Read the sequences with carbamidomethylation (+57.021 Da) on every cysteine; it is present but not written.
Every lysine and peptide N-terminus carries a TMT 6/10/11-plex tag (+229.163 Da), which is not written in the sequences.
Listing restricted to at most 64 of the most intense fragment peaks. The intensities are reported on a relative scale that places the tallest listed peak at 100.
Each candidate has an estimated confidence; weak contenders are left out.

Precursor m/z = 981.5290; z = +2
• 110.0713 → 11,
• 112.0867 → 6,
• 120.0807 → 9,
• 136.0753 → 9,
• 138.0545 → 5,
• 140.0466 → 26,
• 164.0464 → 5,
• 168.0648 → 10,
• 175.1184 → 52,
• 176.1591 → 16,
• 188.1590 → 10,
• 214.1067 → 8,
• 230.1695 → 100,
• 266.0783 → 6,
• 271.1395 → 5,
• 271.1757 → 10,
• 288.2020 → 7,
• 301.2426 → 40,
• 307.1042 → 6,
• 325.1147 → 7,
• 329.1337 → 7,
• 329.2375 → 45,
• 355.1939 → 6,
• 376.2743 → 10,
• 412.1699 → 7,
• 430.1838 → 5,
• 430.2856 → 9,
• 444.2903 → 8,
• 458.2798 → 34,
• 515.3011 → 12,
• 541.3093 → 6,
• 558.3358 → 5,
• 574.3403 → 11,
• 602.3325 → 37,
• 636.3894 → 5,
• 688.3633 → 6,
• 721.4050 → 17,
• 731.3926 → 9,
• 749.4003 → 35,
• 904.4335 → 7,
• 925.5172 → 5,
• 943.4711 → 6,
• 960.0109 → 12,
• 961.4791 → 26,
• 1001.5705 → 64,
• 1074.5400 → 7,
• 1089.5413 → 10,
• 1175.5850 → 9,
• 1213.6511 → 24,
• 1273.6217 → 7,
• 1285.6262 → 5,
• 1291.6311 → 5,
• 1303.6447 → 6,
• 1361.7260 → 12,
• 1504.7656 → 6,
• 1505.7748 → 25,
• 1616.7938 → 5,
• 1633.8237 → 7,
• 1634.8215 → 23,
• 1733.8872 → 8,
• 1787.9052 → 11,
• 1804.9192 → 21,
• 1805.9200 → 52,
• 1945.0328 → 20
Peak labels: 175.12 (y1); 288.20 (y2); 444.29 (y4); 558.34 (y5); 1001.57 (y10); 1213.65 (y12); 1504.77 (y15); 1633.82 (y16); 329.24 (b1); 458.28 (b2); 515.30 (b3); 602.33 (b4); 749.40 (b5); 961.48 (b7); 1089.54 (b9); 1291.63 (b11); 271.18 (y2-NH3); 541.31 (y5-NH3); 1616.79 (y16-NH3); 731.39 (b5-H2O); 943.47 (b7-H2O); 1273.62 (b11-H2O); 301.24 (a1); 430.29 (a2); 574.34 (a4); 721.41 (a5); 271.14 (int NGV); 112.09 (imm(R-NH3)); 120.08 (imm(F)); 230.17 (cleaved tag)
What it could be:
1. VEGSFPDGATTINGVLR - 99%
Elemental formula: C83[13C]4H141N22[15N]O28
Precursor mass error: +0.7 ppm
Share of listed intensity explained: 62%
Backbone bonds with an ion: 12 of 16
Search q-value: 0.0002

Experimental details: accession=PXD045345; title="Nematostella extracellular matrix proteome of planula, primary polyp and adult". Species sampled: Nematostella vectensis. Conditions of this sample: material: decellularized mesoglea (extracellular matrix). Proteins were digested with trypsin. The measurements were made on Q Exactive.